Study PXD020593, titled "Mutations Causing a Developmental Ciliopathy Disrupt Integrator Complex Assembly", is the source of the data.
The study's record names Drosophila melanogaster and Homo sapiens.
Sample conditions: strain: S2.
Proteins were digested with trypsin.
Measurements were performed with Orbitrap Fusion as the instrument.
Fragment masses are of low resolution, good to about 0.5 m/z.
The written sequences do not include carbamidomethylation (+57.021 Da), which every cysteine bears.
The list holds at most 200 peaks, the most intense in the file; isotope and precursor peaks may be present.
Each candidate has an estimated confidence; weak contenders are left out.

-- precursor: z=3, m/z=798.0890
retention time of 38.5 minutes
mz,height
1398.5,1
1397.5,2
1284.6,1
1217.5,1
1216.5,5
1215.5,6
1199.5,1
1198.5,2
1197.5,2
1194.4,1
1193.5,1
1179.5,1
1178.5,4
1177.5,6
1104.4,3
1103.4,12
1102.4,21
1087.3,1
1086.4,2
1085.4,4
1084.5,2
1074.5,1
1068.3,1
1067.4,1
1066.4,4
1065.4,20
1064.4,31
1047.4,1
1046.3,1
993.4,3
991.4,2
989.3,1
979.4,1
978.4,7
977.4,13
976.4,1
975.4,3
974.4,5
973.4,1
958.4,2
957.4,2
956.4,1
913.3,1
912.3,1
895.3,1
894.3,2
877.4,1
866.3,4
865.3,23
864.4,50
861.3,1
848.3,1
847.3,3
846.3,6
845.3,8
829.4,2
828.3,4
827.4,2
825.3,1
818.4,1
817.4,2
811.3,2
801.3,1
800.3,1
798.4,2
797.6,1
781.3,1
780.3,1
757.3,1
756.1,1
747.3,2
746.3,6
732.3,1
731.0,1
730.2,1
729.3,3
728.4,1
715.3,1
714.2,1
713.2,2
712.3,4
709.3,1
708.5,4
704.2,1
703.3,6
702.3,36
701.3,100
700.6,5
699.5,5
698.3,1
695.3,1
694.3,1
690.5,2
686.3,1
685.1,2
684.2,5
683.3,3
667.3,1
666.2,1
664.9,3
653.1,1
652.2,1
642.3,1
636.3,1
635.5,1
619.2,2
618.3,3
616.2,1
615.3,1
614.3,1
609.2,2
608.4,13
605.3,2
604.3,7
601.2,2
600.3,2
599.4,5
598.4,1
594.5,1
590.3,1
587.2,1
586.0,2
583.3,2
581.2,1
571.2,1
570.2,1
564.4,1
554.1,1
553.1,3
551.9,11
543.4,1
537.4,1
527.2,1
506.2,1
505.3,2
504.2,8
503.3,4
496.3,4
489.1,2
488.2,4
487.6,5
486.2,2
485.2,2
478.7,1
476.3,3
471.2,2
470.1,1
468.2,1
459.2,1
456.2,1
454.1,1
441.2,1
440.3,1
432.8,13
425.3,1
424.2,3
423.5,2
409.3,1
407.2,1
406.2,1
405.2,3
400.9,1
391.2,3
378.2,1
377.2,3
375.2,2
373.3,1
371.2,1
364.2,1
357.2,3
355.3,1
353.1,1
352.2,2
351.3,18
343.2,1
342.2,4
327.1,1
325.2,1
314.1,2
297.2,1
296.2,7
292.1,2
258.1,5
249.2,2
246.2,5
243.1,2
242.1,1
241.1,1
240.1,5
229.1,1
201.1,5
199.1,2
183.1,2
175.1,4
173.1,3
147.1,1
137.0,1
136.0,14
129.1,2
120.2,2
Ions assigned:
- y1, 175.1
- y2, 246.2
- y4, 503.3
- y5, 604.3
- y6, 701.3
- y6 2+, 351.3
- y7, 864.4
- y7 2+, 432.8
- y8, 977.4
- y9, 1064.4
- y10, 1177.5
- b2, 201.1
- b3, 258.1
- b4, 405.2
- b5, 504.2
- b6, 618.3
- b7, 746.3
- b8, 845.3
- b9, 974.4
- b10, 1102.4
- b10 2+, 551.9
- b11, 1215.5
- b11 2+, 608.4
- b12 2+, 664.9
- b13 2+, 708.5
- y3-H2O, 357.2
- y6-H2O, 683.3
- y6-NH3, 684.2
- b2-H2O, 183.1
- b3-H2O, 240.1
- b7-NH3, 729.3
- b8-NH3, 828.3
- b10-H2O, 1084.5
- a2, 173.1
- a5, 476.3
- Imm-Y, 136.0
- b5 isotope, 505.3
- y5 isotope, 605.3
- b6 isotope, 619.2
- y6-NH3 isotope, 685.1
- y6 isotope, 702.3
- b7-NH3 isotope, 730.2
- b7 isotope, 747.3
- b8-NH3 isotope, 829.4
- y7 isotope, 865.3
- b9 isotope, 975.4
- y8 isotope, 978.4
- y9 isotope, 1065.4
- b10 isotope, 1103.4
- y10 isotope, 1178.5
- b11 isotope, 1216.5
Putative IDs:
  LSGFVNQVEQLLSLYPTQEAR (near certain)
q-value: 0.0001
Protein: Gag protein (gag, O96739)
Protein positions: 38-58
Protein's organism: Drosophila melanogaster
Order not fixed by the main ion series: L1-S2, Q18-E19